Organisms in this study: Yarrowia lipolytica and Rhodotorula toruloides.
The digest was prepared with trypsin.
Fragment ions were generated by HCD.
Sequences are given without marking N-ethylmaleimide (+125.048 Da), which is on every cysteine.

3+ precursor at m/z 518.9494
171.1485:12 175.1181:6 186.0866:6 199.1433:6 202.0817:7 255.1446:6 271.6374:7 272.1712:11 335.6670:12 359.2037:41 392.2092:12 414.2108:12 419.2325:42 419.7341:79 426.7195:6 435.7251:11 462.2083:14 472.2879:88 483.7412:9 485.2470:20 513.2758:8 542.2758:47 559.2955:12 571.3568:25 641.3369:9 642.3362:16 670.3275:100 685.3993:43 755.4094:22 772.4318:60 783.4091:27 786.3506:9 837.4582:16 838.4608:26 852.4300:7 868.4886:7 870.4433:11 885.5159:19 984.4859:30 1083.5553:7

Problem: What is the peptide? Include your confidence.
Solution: RAGEAGQLSNVLSPR
Reliability: firm

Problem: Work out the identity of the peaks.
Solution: y1 (175.12); int. GQ (186.09); int. SN (202.08); y2-NH3 (255.14); b6^2+ (271.64); y2 (272.17); b7^2+ (335.67); y3 (359.20); b8^2+ (392.21); b4 (414.21); b9-H2O^2+ (426.72); b9^2+ (435.73); y4 (472.29); b10-H2O^2+ (483.74); b5 (485.25); prec-NH3^3+ (513.28); y5 (571.36); b13^2+ (642.34); b7 (670.33); y6 (685.40); y7-NH3 (755.41); y7 (772.43); b8 (783.41); b9-H2O (852.43); y8-NH3 (868.49); b9 (870.44); y8 (885.52); b10 (984.49); b11 (1083.56)

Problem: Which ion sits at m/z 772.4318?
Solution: The signal at m/z 772.4318 corresponds to y7, namely the last 7 residues (SNVLSPR), charge 1+.

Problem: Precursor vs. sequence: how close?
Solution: Since the calculated m/z is 518.9497, the error works out to -0.7 ppm.

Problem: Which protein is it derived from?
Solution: DNA-directed RNA polymerase (Rt10032_c15g5536, A0A511KM99, Rhodotorula toruloides), residues 126 to 140; it is shared, with other genes numbering 1.